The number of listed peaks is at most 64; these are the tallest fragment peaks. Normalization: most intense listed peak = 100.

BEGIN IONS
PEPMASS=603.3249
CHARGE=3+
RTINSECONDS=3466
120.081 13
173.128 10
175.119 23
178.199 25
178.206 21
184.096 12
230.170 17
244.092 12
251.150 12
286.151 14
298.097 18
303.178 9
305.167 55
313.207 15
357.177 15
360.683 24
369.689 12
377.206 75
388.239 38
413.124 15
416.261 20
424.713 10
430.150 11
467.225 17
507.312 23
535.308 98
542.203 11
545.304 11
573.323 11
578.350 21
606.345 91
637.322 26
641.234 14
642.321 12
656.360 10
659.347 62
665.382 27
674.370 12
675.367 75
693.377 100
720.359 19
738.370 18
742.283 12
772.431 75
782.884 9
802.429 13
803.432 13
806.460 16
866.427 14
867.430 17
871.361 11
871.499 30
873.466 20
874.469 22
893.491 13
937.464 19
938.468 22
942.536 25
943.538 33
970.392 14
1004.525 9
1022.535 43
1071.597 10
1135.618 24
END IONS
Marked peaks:
175.119 y1 +R
303.178 y2 +Q
416.261 y3 +I
545.304 y4 +E
659.347 y5 +N
772.431 y6 +I
871.499 y7 +V
942.536 y8 +A
377.206 b1 +(tmt)-M(ox)
637.322 b3 +PY
738.370 b4 +T
866.427 b5 +Q
937.464 b6 +A
286.151 y2-NH3
642.321 y5-NH3
573.323 b3-CH4SO
674.370 b4-CH4SO
720.359 b4-H2O
802.429 b5-CH4SO
873.466 b6-CH4SO
357.177 int INE
230.170 tag ion
803.432 b5-CH4SO isotope
874.469 b6-CH4SO isotope
938.468 b6 isotope
Sequence: (tmt)-M(ox)PYTQAVINEIQR
Assignment confidence: confident
Formula: C76[13C]4H131N20[15N]O24S
Theoretical neutral mass: 1806.9501 Da
Explained intensity: 37%
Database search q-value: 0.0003
Protein: Cytochrome P450 2A12 (Cyp2a12, P56593)
Taxon: Mus musculus
Order taken from the database: P2-Y3

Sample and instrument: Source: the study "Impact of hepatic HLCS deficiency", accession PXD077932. The sample under study is from Mus musculus. Conditions of this sample: run type: fraction series; material: liver; genotype: Hlcs floxed; time: 24 h fasted; tmt mix: eGFP-injected control and iCre-injected Hlcs liver knockout; fraction: 14. The protease here was trypsin. Acquisition details: instrument Orbitrap Fusion Lumos, fragmentation HCD.